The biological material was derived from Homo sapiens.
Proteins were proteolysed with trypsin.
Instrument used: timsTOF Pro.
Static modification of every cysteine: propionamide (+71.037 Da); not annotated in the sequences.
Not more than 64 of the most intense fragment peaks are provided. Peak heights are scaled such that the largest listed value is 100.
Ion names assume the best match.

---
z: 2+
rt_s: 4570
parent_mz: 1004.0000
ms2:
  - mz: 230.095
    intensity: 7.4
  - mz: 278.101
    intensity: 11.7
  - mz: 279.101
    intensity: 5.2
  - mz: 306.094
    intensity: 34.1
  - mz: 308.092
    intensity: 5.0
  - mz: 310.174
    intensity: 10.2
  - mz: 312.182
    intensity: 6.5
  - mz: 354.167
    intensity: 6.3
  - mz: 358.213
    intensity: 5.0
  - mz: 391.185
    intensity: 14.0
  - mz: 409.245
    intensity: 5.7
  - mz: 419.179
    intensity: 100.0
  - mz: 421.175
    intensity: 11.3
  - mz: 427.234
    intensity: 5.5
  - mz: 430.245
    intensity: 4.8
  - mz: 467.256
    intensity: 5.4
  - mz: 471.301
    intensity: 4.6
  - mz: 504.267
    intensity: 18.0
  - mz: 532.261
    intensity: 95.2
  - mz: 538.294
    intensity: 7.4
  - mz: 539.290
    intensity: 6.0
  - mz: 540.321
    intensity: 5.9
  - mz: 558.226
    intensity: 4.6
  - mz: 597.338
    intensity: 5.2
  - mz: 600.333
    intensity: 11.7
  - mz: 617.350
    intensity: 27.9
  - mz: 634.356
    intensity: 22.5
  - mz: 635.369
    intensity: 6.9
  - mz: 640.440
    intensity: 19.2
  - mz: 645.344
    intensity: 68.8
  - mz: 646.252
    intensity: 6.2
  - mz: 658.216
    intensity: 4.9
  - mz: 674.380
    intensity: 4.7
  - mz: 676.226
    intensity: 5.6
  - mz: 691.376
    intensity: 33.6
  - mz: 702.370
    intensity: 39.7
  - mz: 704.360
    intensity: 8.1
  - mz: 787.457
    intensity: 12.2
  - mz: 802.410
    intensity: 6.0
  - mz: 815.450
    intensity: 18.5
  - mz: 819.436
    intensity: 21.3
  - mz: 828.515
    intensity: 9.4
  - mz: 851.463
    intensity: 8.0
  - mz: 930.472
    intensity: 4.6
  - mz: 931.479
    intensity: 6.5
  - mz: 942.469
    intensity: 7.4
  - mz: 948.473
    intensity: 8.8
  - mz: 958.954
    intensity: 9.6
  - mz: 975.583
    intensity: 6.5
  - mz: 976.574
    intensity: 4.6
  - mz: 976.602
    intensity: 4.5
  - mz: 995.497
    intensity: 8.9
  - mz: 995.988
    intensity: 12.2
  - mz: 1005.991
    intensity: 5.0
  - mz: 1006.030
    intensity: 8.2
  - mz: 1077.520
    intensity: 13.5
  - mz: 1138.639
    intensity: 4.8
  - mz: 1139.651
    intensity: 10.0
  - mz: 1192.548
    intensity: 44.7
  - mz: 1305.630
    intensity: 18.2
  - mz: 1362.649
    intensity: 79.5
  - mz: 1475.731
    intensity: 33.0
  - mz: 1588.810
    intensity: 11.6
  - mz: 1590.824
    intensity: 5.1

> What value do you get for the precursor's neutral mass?
In daltons, 2005.985, from (m/z − 1.00728) × 2.

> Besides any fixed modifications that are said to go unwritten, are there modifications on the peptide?
No, nothing to report.

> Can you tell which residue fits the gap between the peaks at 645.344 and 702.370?
A difference of 57.026 is observed; it matches glycine (G), residue mass 57.021.

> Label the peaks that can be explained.
- 310.174: y2 +YK
- 409.245: y3 +V
- 634.356: y5 +PQ
- 691.376: y6 +G
- 819.436: y7 +Q
- 948.473: y8 +E
- 1077.520: y9 +E
- 1192.548: y10 +D
- 1305.630: y11 +I
- 1362.649: y12 +G
- 1475.731: y13 +I
- 1588.810: y14 +L
- 851.463: y15^2 +I
- 306.094: b2 +CM
- 419.179: b3 +I
- 532.261: b4 +L
- 645.344: b5 +I
- 702.370: b6 +G
- 815.450: b7 +I
- 930.472: b8 +D
- 802.410: y7-NH3
- 278.101: a2
- 391.185: a3
- 504.267: a4
- 617.350: a5
- 787.457: a7
- 995.497: p-NH3^2
- 358.213: internal MIL
- 471.301: internal MILI

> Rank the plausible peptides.
CMILIGIDEEQGPQVYK 0.99

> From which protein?
Proteasome subunit alpha type-6 (PSMA6, P60900), residues 137 to 153.